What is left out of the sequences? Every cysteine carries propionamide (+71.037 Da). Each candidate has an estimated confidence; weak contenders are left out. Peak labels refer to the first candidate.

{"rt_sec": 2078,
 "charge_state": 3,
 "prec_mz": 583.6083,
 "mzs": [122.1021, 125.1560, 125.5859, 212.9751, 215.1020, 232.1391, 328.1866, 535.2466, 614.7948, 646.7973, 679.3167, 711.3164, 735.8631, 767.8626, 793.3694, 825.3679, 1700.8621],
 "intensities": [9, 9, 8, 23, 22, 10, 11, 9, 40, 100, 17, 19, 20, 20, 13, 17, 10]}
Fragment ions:
232.14 → y(2)
535.25 → y(5)
646.80 → y(11) 2+
711.32 → y(12) 2+
767.86 → y(13) 2+
825.37 → y(14) 2+
215.10 → b(2)
328.19 → b(3)
614.79 → y(11)-CH4SO 2+
679.32 → y(12)-CH4SO 2+
735.86 → y(13)-CH4SO 2+
793.37 → y(14)-CH4SO 2+
Candidates:
  VDLEPEREVM(+15.99)SSEGR - good
Mods: oxidation on M10
Calculated mass: 1747.8047 Da
Intensity explained: 84%
Bond coverage: 6 of 14
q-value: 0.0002
Protein match: Ras-related protein Rap-2c (RAP2C, Q08DI5)
Protein positions: 118-132
Order taken from the database: P5-M10, S11-E13, G14-R15

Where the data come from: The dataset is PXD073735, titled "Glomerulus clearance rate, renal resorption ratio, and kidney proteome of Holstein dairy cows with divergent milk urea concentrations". Derived from Bos taurus. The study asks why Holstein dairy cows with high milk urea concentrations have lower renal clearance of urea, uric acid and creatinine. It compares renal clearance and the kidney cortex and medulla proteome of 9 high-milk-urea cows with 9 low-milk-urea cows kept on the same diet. The sample: strain: German Holstein; material: kidney cortex and medulla; medium: total mixed ration, 15% crude protein. Proteolysis: trypsin. The data come from Q Exactive HF.